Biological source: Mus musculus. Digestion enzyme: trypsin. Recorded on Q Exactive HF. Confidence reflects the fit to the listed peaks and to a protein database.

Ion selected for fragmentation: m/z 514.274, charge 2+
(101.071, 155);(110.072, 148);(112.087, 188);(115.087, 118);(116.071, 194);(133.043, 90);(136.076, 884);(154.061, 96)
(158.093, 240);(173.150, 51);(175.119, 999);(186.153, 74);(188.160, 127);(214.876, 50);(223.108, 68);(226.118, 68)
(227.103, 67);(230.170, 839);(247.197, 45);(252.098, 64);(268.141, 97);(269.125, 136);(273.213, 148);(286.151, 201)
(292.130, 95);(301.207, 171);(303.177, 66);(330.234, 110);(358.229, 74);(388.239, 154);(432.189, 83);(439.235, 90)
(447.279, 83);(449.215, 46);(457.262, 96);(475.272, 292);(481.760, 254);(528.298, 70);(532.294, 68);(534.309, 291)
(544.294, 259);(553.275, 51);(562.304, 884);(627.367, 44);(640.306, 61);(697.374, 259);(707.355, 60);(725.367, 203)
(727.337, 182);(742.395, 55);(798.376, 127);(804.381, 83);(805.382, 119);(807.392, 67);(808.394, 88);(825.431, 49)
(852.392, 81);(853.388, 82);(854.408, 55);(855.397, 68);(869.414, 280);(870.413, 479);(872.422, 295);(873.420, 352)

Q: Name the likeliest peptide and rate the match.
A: [+229.1629]-ASSSYQR
Chance of being right: 0.99

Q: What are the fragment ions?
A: 101.07 immonium Q | 112.09 immonium R-NH3 | 136.08 immonium Y | 158.09 y1-NH3 | 175.12 y1 | 230.17 intact tag | 273.21 a1 | 286.15 y2-NH3 | 292.13 YQ internal | 301.21 b1 | 303.18 y2 | 388.24 b2 | 447.28 a3 | 449.22 y3-NH3 | 457.26 b3-H2O | 475.27 b3 | 534.31 a4 | 544.29 b4-H2O | 553.28 y4 | 562.30 b4 | 640.31 y5 | 697.37 a5 | 707.36 b5-H2O | 725.37 b5 | 727.34 y6

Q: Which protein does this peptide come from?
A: Afamin (Afm, O89020), residues 215 to 221.

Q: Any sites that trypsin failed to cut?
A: No missed sites.

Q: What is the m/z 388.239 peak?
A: Ion b2 is the peak at m/z 388.239: the first 2 residues (AS), charge 1+.

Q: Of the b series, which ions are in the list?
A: b1, b2, b3, b4 and b5.